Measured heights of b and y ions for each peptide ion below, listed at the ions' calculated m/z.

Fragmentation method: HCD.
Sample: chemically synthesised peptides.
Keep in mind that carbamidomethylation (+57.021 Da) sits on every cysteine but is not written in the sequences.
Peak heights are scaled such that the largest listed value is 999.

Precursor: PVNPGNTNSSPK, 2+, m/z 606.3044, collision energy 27
BEGIN PEAKS
147.11=3 <y1>
197.13=383 <b2>
244.17=74 <y2>
311.17=655 <b3>
331.20=14 <y3>
408.22=14 <b4>
418.23=12 <y4>
451.22=187 <y9^2>
508.24=347 <y10^2>
532.27=20 <y5>
557.78=14 <y11^2>
633.32=35 <y6>
747.36=29 <y7>
804.38=75 <y8>
901.44=999 <y9>
968.44=27 <b10>
1015.48=688 <y10>
1114.55=69 <y11>
END PEAKS

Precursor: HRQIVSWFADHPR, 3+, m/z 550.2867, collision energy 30
BEGIN PEAKS
175.12=134 <y1>
205.12=96 <y3^2>
211.62=47 <b3^2>
268.16=295 <b4^2>
272.17=313 <y2>
294.17=26 <b2>
298.15=105 <y5^2>
317.69=321 <b5^2>
361.21=327 <b6^2>
371.69=281 <y6^2>
409.23=681 <y3>
422.23=52 <b3>
454.25=361 <b7^2>
464.72=36 <y7^2>
508.24=114 <y8^2>
524.26=339 <y4>
527.78=206 <b8^2>
535.31=212 <b4>
563.30=46 <b9^2>
595.29=999 <y5>
620.81=142 <b10^2>
634.38=273 <b5>
689.34=39 <b11^2>
721.41=369 <b6>
742.36=966 <y6>
756.40=73 <y12^2>
907.49=278 <b7>
928.44=200 <y7>
1015.47=387 <y8>
END PEAKS

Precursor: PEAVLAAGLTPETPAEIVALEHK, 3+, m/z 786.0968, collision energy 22
BEGIN PEAKS
147.11=28 <y1>
227.10=155 <b2>
284.17=38 <y2>
298.14=186 <b3>
397.21=274 <b4>
413.21=36 <y3>
469.77=13 <y8^2>
510.29=237 <b5>
526.30=45 <y4>
553.81=326 <y10^2>
581.33=280 <b6>
597.34=80 <y5>
604.34=100 <y11^2>
652.37=343 <b7>
696.40=90 <y6>
709.39=188 <b8>
717.39=999 <y13^2>
767.91=411 <y14^2>
809.49=44 <y7>
822.47=219 <b9>
824.45=114 <y15^2>
852.96=449 <y16^2>
888.48=347 <y17^2>
923.52=358 <b10>
924.00=324 <y18^2>
938.53=40 <y8>
980.54=218 <y19^2>
1009.57=28 <y9>
1030.08=25 <y20^2>
1065.59=101 <y21^2>
1106.62=281 <y10>
1149.61=29 <b12>
1207.67=45 <y11>
1250.66=76 <b13>
1433.76=202 <y13>
1534.81=21 <y14>
END PEAKS

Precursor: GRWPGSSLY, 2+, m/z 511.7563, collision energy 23
BEGIN PEAKS
182.08=782 <y1>
214.13=36 <b2>
295.17=149 <y2>
364.68=84 <b7^2>
382.20=25 <y3>
400.21=101 <b3>
421.22=591 <b8^2>
469.23=5 <y4>
483.25=11 <y8^2>
497.26=25 <b4>
526.25=6 <y5>
554.28=35 <b5>
623.30=109 <y6>
641.32=89 <b6>
728.35=415 <b7>
841.43=999 <b8>
END PEAKS

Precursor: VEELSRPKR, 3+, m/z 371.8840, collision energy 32
BEGIN PEAKS
175.12=580 <y1>
229.12=72 <b2>
322.20=65 <y5^2>
378.75=225 <y6^2>
400.27=160 <y3>
443.27=547 <y7^2>
507.79=999 <y8^2>
END PEAKS

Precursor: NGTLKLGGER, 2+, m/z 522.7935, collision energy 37
BEGIN PEAKS
172.07=182 <b2>
175.12=236 <y1>
273.12=227 <b3>
304.16=11 <y2>
330.20=120 <y6^2>
361.18=44 <y3>
386.20=18 <b4>
386.74=56 <y7^2>
418.20=636 <y4>
437.26=46 <y8^2>
465.77=121 <y9^2>
531.29=999 <y5>
627.38=31 <b6>
659.38=710 <y6>
772.47=454 <y7>
870.47=14 <b9>
873.52=97 <y8>
930.54=57 <y9>
END PEAKS

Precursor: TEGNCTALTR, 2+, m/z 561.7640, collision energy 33
BEGIN PEAKS
175.12=77 <y1>
231.10=362 <b2>
276.17=130 <y2>
288.12=52 <b3>
361.19=34 <y6^2>
389.25=129 <y3>
402.16=42 <b4>
418.21=9 <y7^2>
446.72=5 <y8^2>
460.29=206 <y4>
511.24=6 <y9^2>
561.34=280 <y5>
562.19=6 <b5>
721.37=271 <y6>
835.41=144 <y7>
892.43=999 <y8>
1021.47=45 <y9>
END PEAKS

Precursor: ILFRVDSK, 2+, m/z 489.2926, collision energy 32
BEGIN PEAKS
147.11=155 <y1>
227.18=118 <b2>
234.14=879 <y2>
349.17=22 <y3>
374.24=5 <b3>
376.21=20 <y6^2>
432.75=120 <y7^2>
448.24=13 <y4>
530.34=57 <b4>
604.34=38 <y5>
629.41=20 <b5>
744.44=999 <b6>
751.41=546 <y6>
831.47=72 <b7>
864.49=349 <y7>
END PEAKS

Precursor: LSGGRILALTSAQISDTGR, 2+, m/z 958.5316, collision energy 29
BEGIN PEAKS
175.12=132 <y1>
232.14=27 <y2>
333.19=999 <y3>
448.22=26 <y4>
471.27=143 <b5>
535.25=51 <y5>
584.35=45 <b6>
634.87=21 <b13^2>
648.33=22 <y6>
697.44=42 <b7>
768.47=59 <b8>
776.39=38 <y7>
847.43=43 <y8>
858.47=67 <y17^2>
881.56=76 <b9>
982.60=36 <b10>
1035.51=164 <y10>
1069.64=25 <b11>
1140.67=43 <b12>
1148.59=110 <y11>
1219.63=127 <y12>
1268.73=56 <b13>
1332.71=119 <y13>
1381.82=57 <b14>
1468.85=22 <b15>
1583.88=473 <b16>
1741.94=20 <b18>
END PEAKS

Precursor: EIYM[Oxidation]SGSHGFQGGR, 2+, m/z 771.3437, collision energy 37
BEGIN PEAKS
175.12=154 <y1>
232.14=54 <y2>
243.13=455 <b2>
289.16=250 <y3>
379.69=260 <y7^2>
406.20=113 <b3>
417.22=206 <y4>
423.20=61 <y8^2>
451.71=125 <y9^2>
495.23=260 <y10^2>
564.29=220 <y5>
568.75=98 <y11^2>
621.31=997 <y6>
650.28=98 <y12^2>
758.37=468 <y7>
845.40=286 <y8>
902.42=579 <y9>
989.45=999 <y10>
1136.49=66 <y11>
1299.55=37 <y12>
END PEAKS

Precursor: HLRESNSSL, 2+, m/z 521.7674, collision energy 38
BEGIN PEAKS
110.07=999 <imm H>
132.10=245 <y1>
219.13=175 <y2>
251.15=271 <b2>
369.19=260 <b6^2>
412.70=367 <b7^2>
623.33=114 <b5>
737.37=251 <b6>
792.38=495 <y7>
905.47=555 <y8>
END PEAKS

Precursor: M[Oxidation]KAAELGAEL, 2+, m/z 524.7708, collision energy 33
BEGIN PEAKS
132.10=999 <y1>
261.14=197 <y2>
276.14=145 <b2>
330.67=59 <b6^2>
347.17=174 <b3>
359.18=191 <b7^2>
394.70=56 <b8^2>
418.21=121 <b4>
502.29=69 <y5>
547.25=265 <b5>
660.34=262 <b6>
717.36=928 <b7>
788.40=870 <b8>
917.44=335 <b9>
END PEAKS